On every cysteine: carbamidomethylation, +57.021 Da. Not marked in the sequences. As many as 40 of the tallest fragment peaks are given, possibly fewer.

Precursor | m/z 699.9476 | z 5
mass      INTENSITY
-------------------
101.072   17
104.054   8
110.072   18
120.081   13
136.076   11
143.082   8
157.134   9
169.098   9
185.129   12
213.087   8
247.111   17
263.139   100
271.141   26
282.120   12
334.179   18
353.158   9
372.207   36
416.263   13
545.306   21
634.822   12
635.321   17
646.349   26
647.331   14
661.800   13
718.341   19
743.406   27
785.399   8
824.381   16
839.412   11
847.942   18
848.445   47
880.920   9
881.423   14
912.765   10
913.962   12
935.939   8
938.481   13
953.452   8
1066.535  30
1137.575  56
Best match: SGHAASN(+0.98)GFAGHINLPDLVQQSHSPAGTPTEALGR
Assignment confidence: 65%
Alternative assignments: SGHAASNGFAGHIN(+0.98)LPDLVQQSHSPAGTPTEALGR 15%
Localization is not certain.
Peak identities for the leading candidate: {"101.072": "Imm-Q", "110.072": "Imm-H", "120.081": "Imm-F", "247.111": "b6-H2O^2", "282.120": "b3", "353.158": "b4", "372.207": "y7^2", "416.263": "y4", "545.306": "y5", "646.349": "y6", "647.331": "y13^2", "661.800": "b14^2", "718.341": "b15^2", "743.406": "y7", "824.381": "b17^2", "880.920": "b18^2", "881.423": "b18^2 isotope", "938.481": "y27^3"}

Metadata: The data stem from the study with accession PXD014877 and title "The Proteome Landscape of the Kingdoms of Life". Sample conditions: organism: Gallus gallus; fraction: high-pH fraction 7. For digestion, trypsin was used. Note that the data were acquired on Q Exactive with HCD fragmentation.